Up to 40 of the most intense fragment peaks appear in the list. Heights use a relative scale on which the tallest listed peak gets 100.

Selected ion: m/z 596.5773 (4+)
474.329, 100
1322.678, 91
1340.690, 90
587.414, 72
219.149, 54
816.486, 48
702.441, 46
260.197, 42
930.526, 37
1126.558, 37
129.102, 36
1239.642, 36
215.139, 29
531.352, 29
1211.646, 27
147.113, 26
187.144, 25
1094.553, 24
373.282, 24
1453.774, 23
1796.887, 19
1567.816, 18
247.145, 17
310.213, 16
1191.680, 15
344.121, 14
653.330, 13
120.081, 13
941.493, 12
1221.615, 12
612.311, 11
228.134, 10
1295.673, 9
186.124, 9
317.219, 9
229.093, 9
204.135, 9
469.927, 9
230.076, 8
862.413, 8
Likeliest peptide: VFKNSK[Carboxymethyl]YNSLTINNDITLLK
Reliability: 0.35
Close rivals: VFK[Carboxymethyl]NSKYNSLTINNDITLLK [0.35]
The doubt is over which residue is modified.
Observed mass: 2382.280 Da
Annotation (best match): {"Imm-F": 120.081, "y1-H2O": 129.102, "y1": 147.113, "y3++": 187.144, "internal-LT": 215.139, "a2": 219.149, "internal-IN": 228.134, "internal-NN": 229.093, "internal-ND": 230.076, "b2": 247.145, "y2": 260.197, "internal-NND": 344.121, "y3": 373.282, "y4": 474.329, "y5": 587.414, "y6": 702.441, "y7": 816.486, "y8": 930.526, "b9": 1126.558, "a10": 1211.646, "b10": 1239.642, "b11-H2O": 1322.678, "b11": 1340.690, "b12": 1453.774, "b13": 1567.816, "b15": 1796.887}

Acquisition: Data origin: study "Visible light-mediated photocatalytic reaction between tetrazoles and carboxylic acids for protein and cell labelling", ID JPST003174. Protease used: trypsin. Fragmentation | HCD.